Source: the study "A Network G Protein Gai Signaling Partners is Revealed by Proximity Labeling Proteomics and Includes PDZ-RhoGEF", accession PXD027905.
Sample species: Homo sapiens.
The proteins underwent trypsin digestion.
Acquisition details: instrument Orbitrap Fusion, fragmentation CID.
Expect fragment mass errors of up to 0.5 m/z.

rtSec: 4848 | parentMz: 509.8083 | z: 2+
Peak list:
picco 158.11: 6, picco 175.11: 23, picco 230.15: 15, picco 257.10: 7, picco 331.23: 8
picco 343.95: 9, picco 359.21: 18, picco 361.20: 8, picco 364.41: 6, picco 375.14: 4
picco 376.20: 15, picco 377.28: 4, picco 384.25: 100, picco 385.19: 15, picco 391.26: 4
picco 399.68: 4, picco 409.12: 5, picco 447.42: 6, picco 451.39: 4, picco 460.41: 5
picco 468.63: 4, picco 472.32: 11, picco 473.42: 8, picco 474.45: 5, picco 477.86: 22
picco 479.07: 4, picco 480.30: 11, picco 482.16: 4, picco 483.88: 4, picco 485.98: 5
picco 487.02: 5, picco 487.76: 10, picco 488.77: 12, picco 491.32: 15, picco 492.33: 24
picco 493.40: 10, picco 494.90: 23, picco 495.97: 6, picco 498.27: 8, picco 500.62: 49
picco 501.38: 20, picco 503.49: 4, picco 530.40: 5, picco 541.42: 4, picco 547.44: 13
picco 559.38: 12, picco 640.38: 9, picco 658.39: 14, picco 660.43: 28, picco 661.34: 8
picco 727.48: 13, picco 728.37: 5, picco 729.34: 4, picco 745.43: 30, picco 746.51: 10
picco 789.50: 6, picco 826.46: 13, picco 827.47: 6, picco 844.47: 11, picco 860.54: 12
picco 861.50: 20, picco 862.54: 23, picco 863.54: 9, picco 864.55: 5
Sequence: (tmt)-ELSVSVR
Confidence: 99%
PTMs: a TMT 6/10/11-plex tag on the N-terminus; Mass error: -0.1 ppm; Intensity explained: 40%; Backbone bonds with an ion: 6 of 6; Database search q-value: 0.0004; Protein: Utrophin (UTRN, P46939); Residues: 565-571; Observed mass: 1017.602 Da; Residues whose order the peaks leave open: none
Assignments: y1-NH3 = 158.11, y1 = 175.11, y2-NH3 = 257.10, a1 = 331.23, b1 = 359.21, y3 = 361.20, y4 = 460.41, b2 = 472.32, precursor-H2O(2+) = 500.62, y5-NH3 = 530.40, b3-H2O = 541.42, y5 = 547.44, b3 = 559.38, b4-H2O = 640.38, b4 = 658.39, y6 = 660.43, y6 iso1 = 661.34, b5-H2O = 727.48, b5-H2O iso1 = 728.37, b5 = 745.43, b5 iso1 = 746.51, b6-H2O = 826.46, b6-H2O iso1 = 827.47, b6 = 844.47